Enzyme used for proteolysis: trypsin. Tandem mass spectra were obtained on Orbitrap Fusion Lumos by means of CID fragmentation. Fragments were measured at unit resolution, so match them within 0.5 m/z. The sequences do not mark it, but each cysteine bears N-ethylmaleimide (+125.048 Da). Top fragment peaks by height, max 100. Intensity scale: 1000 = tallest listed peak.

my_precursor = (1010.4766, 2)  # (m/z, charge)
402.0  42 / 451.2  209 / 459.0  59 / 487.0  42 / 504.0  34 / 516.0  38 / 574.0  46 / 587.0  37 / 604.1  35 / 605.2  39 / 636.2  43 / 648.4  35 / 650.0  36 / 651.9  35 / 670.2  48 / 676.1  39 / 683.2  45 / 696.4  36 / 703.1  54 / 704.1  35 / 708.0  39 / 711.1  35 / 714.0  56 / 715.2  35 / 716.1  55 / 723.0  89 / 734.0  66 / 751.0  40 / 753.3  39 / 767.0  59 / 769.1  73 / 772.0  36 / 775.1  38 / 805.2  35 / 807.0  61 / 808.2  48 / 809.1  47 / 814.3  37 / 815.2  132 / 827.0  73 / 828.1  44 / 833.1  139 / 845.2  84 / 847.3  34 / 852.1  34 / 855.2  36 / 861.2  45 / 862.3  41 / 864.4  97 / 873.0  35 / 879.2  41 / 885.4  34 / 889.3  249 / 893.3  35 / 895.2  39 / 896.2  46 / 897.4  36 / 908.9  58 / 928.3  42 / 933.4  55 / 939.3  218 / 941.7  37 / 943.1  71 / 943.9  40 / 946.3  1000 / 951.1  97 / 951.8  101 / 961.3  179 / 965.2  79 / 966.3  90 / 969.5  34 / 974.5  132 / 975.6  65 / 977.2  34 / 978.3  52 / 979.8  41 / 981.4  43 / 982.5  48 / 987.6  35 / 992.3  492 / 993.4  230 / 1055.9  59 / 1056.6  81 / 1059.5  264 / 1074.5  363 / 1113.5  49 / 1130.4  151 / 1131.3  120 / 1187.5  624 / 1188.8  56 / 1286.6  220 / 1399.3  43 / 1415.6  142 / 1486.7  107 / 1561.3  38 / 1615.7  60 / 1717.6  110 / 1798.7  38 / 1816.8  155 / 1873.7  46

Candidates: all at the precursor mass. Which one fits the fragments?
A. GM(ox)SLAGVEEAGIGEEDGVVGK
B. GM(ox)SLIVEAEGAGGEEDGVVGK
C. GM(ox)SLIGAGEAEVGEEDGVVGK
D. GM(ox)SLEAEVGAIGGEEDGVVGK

The answer is GM(ox)SLEAEVGAIGGEEDGVVGK, option D. Matching the b and y ions to the spectrum gives 18 for A, 17 for B, 16 for C and 27 for D.

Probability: 99%
Peaks accounted for:
946.3 → y10
1187.5 → y13
1074.5 → b11
1059.5 → y11
889.3 → y9
1286.6 → y14
961.3 → b10
1816.8 → b19
1130.4 → y12
1415.6 → y15
833.1 → b8
815.2 → b8-H2O or y8-NH3
1131.3 → y12 isotope
1717.6 → b18
1486.7 → y16
1615.7 → y17
716.1 → b7-H2O
928.3 → y10-H2O
402.0 → y4
605.2 → b6
1798.7 → b19-H2O
814.3 → y8-H2O
805.2 → a8